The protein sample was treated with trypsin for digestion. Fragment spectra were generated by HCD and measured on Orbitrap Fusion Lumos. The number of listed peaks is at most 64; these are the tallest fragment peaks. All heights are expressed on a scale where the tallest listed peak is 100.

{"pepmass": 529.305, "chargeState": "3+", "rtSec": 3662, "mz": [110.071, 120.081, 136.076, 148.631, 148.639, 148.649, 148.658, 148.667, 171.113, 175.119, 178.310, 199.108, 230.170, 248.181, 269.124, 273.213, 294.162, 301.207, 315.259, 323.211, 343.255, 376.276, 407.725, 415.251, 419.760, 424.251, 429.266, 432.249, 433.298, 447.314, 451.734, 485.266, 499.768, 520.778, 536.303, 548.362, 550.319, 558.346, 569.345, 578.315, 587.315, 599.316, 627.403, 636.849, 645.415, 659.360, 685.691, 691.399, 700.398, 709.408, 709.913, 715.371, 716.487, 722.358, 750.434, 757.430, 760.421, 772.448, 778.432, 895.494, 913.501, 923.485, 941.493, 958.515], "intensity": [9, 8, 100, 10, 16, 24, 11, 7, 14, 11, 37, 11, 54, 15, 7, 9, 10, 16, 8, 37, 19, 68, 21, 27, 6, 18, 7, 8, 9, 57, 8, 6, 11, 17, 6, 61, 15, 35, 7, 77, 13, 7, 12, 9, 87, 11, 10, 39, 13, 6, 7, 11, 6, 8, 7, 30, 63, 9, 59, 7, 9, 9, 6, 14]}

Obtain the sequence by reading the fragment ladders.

The precursor at m/z 529.305 with charge 3+ has a neutral mass of 1584.893 Da.

For the y series, read from the C-terminus and start from water plus a proton (19.018):
y1 376.276: +357.258 = K(+229.16)
y2 447.314: +71.038 = A
y3 548.362: +101.048 = T
y4 645.415: +97.053 = P
What remains between the final y ion and the whole peptide (MH+)? 940.49 = an unresolved gap

b ladder as read from the N-terminus, with a proton (1.007) as the base:
b1 301.207: +300.200 = A with the terminal +229.16
b2 415.251: +114.044 = N
b3 578.315: +163.064 = Y
b4 691.399: +113.084 = L/I
b5 778.432: +87.033 = S
b6 941.493: +163.061 = Y

Assigned peptide [TMT6plex]-ANYLSYPTAK[TMT6plex], theoretical mass 1584.892 Da. The mass differences alone cannot distinguish L from I.

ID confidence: 0.99
Assigned peaks: 136.076 immonium Y; 171.113 internal-PT-CO; 199.108 internal-PT; 230.170 cleaved tag; 273.213 a1; 301.207 b1; 323.211 y4²⁺; 376.276 y1; 415.251 b2; 447.314 y2; 548.362 y3; 550.319 a3; 578.315 b3; 627.403 y4-H2O; 645.415 y4; 691.399 b4; 750.434 a5; 760.421 b5-H2O; 778.432 b5; 913.501 a6; 923.485 b6-H2O; 941.493 b6